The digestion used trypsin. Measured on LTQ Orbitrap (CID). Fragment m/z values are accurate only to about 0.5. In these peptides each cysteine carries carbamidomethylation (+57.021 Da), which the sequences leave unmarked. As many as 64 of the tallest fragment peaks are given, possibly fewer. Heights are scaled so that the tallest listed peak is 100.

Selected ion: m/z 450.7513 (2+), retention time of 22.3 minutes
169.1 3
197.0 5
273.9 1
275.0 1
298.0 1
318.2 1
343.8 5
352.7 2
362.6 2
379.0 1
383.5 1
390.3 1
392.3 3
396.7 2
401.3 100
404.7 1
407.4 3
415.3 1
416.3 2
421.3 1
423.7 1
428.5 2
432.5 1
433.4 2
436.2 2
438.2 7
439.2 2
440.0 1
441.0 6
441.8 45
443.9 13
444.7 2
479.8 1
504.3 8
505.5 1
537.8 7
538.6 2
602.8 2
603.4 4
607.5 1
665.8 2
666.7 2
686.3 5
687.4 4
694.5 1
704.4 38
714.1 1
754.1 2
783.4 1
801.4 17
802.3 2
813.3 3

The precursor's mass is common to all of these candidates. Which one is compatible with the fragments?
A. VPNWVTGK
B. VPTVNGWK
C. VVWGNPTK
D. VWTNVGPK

Answer: B, VPTVNGWK. Matched ions (b and y): 7 for A, 10 for B, 4 for C and 3 for D.

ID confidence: confident
Assigned peaks: 504.3 -> y_4 | 603.4 -> y_5 | 704.4 -> y_6 | 352.7 -> y_6^2 | 801.4 -> y_7 | 401.3 -> y_7^2 | 197.0 -> b_2 | 686.3 -> y_6-18 | 169.1 -> a_2 | 441.8 -> p-18^2 | 505.5 -> y_4 isotope | 802.3 -> y_7 isotope